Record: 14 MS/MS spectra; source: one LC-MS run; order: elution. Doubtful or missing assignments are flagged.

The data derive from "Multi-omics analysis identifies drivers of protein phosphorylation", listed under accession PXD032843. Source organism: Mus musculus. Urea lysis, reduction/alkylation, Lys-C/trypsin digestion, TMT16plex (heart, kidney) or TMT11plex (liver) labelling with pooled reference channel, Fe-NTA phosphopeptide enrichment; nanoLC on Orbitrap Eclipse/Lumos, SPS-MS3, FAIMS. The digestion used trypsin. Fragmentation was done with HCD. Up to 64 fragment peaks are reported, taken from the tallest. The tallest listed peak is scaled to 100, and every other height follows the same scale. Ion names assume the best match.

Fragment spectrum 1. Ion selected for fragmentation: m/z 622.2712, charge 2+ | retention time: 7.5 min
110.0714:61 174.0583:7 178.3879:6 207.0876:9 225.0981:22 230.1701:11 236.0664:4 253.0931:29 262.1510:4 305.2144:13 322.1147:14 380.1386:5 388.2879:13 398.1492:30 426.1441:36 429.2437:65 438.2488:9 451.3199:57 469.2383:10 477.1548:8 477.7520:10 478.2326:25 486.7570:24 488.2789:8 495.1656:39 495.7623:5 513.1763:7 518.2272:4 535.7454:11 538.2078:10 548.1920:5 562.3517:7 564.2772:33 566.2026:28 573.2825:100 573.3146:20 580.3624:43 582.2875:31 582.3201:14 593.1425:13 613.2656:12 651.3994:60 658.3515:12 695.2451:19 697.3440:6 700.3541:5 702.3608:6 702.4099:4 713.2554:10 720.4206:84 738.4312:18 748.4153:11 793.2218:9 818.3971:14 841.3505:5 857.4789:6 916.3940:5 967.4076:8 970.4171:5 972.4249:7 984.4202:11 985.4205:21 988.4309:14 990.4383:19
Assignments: 451.3199 -> y1 +K[TMTpro]; 580.3624 -> y2 +E; 651.3994 -> y3 +A; 818.3971 -> y4 +S[Phospho]; 478.2326 -> y5(2+) +H; 535.7454 -> y6(2+) +D; 174.0583 -> b1 +[Acetyl]-M; 426.1441 -> b3 +DH; 593.1425 -> b4 +S[Phospho]; 793.2218 -> b6 +AE; 562.3517 -> y2-H2O; 720.4206 -> y4-H3PO4; 857.4789 -> y5-H3PO4; 429.2437 -> y5-H3PO4(2+); 486.7570 -> y6-H3PO4(2+); 495.1656 -> b4-H3PO4; 566.2026 -> b5-H3PO4; 695.2451 -> b6-H3PO4; 398.1492 -> a3; 573.2825 -> parent-H3PO4(2+); 613.2656 -> parent-H2O(2+); 225.0981 -> internal DH-CO; 253.0931 -> internal DH; 110.0714 -> Imm-H; 305.2144 -> whole tag
Likeliest peptide: [Acetyl]-MDHS[Phospho]AEK[TMTpro] 95%
Precursor mass error: +0.2 ppm

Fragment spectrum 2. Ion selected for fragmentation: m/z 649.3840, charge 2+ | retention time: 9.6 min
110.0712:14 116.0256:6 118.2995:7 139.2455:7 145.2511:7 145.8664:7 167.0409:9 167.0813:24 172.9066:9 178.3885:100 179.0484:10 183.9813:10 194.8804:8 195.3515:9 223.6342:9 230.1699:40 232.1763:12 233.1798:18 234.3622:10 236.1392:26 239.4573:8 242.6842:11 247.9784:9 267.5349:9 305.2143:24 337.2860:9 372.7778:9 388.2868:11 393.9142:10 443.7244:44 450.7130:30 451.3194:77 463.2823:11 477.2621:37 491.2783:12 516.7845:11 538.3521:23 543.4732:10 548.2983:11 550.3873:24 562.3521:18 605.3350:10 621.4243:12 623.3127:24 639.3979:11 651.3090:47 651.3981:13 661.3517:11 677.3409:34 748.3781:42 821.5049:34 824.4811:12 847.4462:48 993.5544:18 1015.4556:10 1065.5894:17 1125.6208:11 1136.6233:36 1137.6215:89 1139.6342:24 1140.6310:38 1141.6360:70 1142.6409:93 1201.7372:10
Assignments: 451.3194 -> y1 +K[TMTpro]; 550.3873 -> y2 +V; 621.4243 -> y3 +A; 821.5049 -> y5 +AE; 477.2621 -> b2 +[TMTpro]-GD; 548.2983 -> b3 +A; 677.3409 -> b4 +E; 748.3781 -> b5 +A; 847.4462 -> b6 +V; 305.2143 -> whole tag
Likeliest peptide: [TMTpro]-GDAEAVK[TMTpro] 80%

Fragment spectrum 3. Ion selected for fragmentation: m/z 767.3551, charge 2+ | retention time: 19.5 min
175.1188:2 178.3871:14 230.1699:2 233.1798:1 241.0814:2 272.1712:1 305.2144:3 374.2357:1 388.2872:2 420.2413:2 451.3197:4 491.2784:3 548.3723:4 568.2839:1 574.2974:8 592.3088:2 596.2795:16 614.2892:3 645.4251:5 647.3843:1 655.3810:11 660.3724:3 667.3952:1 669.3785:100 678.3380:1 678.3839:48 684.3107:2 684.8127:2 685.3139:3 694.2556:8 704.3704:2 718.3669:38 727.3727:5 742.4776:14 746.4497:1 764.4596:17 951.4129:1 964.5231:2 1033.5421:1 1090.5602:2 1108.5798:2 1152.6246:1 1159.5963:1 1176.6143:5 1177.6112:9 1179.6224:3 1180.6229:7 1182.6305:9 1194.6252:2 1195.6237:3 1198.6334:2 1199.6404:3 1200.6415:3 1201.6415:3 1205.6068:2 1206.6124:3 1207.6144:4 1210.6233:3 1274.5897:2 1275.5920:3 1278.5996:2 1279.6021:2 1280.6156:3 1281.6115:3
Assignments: -
Likeliest peptide: no peptide assigned

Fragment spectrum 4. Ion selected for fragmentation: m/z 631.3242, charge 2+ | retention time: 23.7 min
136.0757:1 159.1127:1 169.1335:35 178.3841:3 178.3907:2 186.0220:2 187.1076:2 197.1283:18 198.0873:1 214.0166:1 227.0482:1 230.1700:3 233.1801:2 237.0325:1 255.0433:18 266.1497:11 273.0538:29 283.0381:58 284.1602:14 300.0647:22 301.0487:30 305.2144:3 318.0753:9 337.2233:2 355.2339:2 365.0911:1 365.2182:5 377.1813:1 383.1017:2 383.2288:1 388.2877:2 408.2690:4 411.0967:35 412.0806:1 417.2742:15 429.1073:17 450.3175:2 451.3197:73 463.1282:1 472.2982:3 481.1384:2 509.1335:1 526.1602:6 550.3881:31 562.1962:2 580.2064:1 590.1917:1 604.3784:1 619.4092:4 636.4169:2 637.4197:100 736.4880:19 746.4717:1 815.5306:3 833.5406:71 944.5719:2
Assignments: -
Likeliest peptide: no peptide assigned

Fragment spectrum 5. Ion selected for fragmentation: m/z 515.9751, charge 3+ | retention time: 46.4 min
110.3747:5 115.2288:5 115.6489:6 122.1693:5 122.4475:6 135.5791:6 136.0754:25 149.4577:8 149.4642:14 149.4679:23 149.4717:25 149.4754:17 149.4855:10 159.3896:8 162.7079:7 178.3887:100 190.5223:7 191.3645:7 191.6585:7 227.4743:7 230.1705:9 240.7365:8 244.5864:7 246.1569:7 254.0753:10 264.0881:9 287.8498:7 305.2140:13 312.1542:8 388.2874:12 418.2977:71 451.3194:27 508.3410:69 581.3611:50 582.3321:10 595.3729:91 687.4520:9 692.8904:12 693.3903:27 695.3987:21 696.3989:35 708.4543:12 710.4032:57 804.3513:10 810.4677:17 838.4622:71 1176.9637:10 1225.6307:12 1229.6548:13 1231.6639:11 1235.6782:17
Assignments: 451.3194 -> y1 +K[TMTpro]; 508.3410 -> y2 +G; 595.3729 -> y3 +S; 708.4543 -> y4 +L; 418.2977 -> b1 +[TMTpro]-L; 581.3611 -> b2 +Y; 710.4032 -> b3 +E; 838.4622 -> b4 +Q; 810.4677 -> a4; 136.0754 -> Imm-Y; 305.2140 -> whole tag
Likeliest peptide: [TMTpro]-LYEQLSGK[TMTpro] 95%
Precursor mass error: -1.6 ppm

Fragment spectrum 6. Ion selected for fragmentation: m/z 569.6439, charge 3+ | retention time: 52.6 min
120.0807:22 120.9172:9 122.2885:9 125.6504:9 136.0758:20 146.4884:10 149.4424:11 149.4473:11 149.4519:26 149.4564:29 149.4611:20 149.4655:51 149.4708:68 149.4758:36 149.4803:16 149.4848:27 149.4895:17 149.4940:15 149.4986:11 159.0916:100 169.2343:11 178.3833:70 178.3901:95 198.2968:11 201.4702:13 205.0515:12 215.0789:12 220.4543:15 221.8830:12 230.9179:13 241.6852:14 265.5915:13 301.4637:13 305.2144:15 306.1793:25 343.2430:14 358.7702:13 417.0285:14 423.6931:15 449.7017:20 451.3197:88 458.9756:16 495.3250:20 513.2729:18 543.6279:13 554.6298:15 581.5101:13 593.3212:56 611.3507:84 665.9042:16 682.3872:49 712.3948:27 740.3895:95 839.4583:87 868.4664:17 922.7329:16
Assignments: 451.3197 -> y1 +K[TMTpro]; 611.3507 -> y2 +C[Carbamidomethyl]; 306.1793 -> y2(2+); 682.3872 -> y3 +A; 868.4664 -> y4 +W; 593.3212 -> b4; 740.3895 -> b5 +F; 839.4583 -> b6 +V; 712.3948 -> a5; 120.0807 -> Imm-F; 159.0916 -> Imm-W; 305.2144 -> whole tag
Likeliest peptide: [TMTpro]-SSGGFVWAC[Carbamidomethyl]K[TMTpro] 95%
Precursor mass error: -0.5 ppm

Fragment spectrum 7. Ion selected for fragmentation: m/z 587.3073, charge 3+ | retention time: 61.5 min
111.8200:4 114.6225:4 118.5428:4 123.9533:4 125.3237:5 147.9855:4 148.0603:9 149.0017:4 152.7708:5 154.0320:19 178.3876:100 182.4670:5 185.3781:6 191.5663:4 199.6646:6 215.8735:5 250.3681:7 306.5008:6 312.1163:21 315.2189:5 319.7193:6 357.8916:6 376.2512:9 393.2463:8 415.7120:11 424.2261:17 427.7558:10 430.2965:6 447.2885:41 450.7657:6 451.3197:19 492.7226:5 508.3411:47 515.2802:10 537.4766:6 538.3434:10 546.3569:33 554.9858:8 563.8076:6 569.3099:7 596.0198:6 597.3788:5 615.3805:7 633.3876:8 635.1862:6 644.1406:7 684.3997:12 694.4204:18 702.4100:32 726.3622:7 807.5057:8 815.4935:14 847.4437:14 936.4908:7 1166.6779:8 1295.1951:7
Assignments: -
Likeliest peptide: not identified

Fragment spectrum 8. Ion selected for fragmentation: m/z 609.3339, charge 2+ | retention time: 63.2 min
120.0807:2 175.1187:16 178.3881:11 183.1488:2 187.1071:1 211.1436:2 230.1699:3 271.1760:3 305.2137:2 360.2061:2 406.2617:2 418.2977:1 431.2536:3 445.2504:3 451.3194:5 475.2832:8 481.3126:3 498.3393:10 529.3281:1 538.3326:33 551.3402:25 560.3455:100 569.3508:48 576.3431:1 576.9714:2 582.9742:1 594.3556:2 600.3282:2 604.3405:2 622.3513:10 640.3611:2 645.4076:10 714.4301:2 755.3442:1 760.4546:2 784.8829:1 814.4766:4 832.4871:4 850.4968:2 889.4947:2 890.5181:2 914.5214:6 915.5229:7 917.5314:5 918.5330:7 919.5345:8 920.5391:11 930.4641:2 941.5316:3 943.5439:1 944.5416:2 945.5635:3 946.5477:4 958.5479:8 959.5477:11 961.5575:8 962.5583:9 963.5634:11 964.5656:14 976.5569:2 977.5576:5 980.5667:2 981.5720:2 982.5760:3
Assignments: -
Likeliest peptide: none found

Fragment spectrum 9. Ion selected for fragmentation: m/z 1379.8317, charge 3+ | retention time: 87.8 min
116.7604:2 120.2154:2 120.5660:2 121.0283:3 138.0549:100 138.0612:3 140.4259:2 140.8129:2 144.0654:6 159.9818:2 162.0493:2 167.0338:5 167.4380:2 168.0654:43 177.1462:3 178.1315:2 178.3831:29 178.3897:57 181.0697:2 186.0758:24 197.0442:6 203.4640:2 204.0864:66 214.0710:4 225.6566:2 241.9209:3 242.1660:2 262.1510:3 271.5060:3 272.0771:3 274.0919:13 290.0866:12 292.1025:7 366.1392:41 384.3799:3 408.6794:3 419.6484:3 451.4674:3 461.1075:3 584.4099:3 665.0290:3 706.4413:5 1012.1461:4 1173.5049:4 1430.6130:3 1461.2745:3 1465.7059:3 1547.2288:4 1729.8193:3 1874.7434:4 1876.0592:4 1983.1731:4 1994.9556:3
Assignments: -
Likeliest peptide: unknown

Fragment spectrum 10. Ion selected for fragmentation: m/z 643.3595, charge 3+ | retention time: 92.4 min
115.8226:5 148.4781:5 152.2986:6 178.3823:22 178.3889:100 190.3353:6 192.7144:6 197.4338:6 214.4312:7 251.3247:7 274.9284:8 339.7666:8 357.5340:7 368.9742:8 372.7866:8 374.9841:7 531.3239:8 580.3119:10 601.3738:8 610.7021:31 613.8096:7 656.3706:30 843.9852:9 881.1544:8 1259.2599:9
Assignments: -
Likeliest peptide: none found

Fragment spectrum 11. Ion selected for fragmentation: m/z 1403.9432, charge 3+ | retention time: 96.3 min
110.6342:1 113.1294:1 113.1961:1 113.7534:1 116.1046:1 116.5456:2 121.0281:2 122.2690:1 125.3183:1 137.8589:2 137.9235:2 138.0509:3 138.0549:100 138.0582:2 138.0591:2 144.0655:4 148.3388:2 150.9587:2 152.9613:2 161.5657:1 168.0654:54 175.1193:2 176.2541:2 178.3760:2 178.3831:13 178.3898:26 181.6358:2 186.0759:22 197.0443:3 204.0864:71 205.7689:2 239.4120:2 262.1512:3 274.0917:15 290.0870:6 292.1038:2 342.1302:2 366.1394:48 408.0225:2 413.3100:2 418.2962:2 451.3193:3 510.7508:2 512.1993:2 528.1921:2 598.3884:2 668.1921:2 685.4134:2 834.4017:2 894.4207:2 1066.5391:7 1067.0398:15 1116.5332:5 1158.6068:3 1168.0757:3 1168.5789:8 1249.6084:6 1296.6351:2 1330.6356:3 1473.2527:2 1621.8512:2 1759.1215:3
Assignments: -
Likeliest peptide: unidentified

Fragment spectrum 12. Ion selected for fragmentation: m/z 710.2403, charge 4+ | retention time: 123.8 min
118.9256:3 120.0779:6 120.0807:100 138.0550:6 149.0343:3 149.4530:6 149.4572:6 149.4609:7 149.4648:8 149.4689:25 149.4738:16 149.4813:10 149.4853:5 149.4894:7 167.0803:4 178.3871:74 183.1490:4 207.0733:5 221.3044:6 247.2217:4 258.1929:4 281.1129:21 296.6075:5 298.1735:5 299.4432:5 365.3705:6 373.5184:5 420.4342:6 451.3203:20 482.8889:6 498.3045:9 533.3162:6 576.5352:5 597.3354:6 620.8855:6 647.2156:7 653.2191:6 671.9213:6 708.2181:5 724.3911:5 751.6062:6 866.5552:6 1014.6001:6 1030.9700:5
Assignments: -
Likeliest peptide: no peptide assigned

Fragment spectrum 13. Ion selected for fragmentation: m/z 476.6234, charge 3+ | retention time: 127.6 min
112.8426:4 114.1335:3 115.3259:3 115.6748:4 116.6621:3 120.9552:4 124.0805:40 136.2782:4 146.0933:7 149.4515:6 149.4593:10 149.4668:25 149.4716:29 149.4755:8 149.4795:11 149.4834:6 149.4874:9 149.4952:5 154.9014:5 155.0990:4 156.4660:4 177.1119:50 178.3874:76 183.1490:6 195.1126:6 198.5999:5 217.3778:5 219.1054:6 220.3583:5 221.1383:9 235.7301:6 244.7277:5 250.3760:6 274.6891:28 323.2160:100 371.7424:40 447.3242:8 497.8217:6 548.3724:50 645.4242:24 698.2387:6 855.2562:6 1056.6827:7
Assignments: -
Likeliest peptide: unidentified

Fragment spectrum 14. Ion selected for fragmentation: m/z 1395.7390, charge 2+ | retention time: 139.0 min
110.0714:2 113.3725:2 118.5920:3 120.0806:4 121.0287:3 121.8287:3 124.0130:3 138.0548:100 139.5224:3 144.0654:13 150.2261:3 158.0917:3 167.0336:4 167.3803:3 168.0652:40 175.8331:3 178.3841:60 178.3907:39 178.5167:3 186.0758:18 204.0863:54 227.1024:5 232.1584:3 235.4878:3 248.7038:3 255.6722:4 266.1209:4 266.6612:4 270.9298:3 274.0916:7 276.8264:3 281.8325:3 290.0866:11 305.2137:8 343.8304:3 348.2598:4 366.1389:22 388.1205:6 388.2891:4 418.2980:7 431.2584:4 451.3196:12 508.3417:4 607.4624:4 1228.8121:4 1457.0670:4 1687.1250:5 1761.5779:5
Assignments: -
Likeliest peptide: no reliable match